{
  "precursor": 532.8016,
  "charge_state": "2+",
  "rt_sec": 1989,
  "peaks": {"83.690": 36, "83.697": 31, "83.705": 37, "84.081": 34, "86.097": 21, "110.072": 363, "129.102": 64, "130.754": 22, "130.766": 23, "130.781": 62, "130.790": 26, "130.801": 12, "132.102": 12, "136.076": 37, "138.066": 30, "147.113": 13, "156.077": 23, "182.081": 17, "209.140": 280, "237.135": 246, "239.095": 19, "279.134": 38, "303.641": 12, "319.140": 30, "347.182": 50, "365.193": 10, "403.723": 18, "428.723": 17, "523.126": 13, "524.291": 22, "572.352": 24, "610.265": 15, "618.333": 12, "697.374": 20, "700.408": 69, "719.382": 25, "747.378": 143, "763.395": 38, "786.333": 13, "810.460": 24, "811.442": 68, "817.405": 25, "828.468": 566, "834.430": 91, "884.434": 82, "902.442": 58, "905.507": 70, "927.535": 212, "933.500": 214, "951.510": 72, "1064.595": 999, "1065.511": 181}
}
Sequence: HVQQNRAVL
Probability: 99%
Next best: none
Molecular formula: C45H77N17O13; Precursor mass error: -0.0 ppm; Share of listed intensity explained: 73%; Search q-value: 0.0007; Source protein: Myotubularin-related protein 5 (SBF1, O95248); Protein positions: 609-617; Observed mass: 1063.589 Da; Stretches of unproven order: N5-R6
Identified fragments: 132.102 y1, 572.352 y5, 700.408 y6, 828.468 y7, 927.535 y8, 237.135 b2, 365.193 b3, 763.395 b6, 834.430 b7, 933.500 b8, 811.442 y7-17, 347.182 b3-18, 817.405 b7-17, 209.140 a2, 905.507 a8, 524.291 precursor-17^2+, 1064.595 precursor, 86.097 imm L/I, 110.072 imm H

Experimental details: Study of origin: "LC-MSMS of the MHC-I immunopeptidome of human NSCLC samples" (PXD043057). Taxon: Homo sapiens. Conditions of this sample: material: lung tumor tissue; clinical group: non-small cell lung carcinoma; extract: MHC class I immunoprecipitation (W6/32), eluted peptides. No protease digestion was performed before the peptides were measured. The measurements were made on orbitrap.